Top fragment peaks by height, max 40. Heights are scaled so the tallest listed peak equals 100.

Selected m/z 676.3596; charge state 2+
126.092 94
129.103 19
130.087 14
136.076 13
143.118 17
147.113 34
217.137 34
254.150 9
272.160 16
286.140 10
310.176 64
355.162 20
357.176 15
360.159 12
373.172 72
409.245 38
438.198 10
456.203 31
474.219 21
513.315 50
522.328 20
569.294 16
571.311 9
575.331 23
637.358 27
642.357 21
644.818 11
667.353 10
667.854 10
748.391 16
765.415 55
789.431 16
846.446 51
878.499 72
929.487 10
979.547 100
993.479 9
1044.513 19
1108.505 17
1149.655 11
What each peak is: 147.113 -> y1, 310.176 -> y2, 409.245 -> y3, 522.328 -> y4, 637.358 -> y5, 765.415 -> y6, 878.499 -> y7, 979.547 -> y8, 373.172 -> b3, 474.219 -> b4, 129.103 -> y1-H2O, 130.087 -> y1-NH3, 748.391 -> y6-NH3, 355.162 -> b3-H2O, 569.294 -> b5-H2O, 667.353 -> precursor-H2O 2+, 357.176 -> int LQD, 136.076 -> immonium Y, 667.854 -> precursor-H2O 2+ isotope
Proposed peptide: [+42.0106]-SDKTLQDIVYK, 65%; or SDK[+42.0106]TLQDIVYK, 35%

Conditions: Sample: Homo sapiens. The proteins underwent trypsin digestion. Ions fragmented via HCD.